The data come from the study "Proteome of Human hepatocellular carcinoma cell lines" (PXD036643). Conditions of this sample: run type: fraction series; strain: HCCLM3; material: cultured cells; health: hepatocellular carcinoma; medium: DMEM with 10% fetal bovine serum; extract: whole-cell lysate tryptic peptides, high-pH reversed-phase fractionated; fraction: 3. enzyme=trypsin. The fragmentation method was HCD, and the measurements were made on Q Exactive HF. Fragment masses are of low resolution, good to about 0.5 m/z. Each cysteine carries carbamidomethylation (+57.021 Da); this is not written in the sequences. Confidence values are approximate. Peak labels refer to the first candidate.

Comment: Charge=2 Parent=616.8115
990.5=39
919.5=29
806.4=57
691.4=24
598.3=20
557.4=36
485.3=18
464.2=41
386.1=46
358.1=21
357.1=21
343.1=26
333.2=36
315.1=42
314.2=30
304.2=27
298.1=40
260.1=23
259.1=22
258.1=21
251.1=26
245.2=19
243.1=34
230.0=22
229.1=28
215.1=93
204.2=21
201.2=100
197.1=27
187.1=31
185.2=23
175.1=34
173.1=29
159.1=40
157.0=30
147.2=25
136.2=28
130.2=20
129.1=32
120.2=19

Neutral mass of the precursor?
That works out to 1231.608 Da: (m/z − 1.00728) × 2.

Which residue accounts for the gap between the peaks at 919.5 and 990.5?
Taking the difference yields 71.0, in agreement with alanine (A), residue mass 71.0.

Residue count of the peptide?
A total of 11 residues.

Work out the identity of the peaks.
147.2 = y1, 333.2 = y3, 464.2 = y4, 691.4 = y6, 806.4 = y7, 919.5 = y8, 990.5 = y9, 243.1 = b2, 314.2 = b3, 129.1 = y1-H2O, 258.1 = y2-H2O, 259.1 = y2-NH3, 315.1 = y3-H2O, 215.1 = a2

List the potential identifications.
ELAIDNIMGEK
Match probability: 98%
Competing matches: n/a

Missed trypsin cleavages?
Missed cleavages: none.

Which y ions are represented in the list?
y1, y3, y4, y6, y7, y8 and y9.

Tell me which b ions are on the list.
b2 and b3.

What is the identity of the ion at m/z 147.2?
m/z 147.2 represents y1, namely the last residue (K), charge 1+.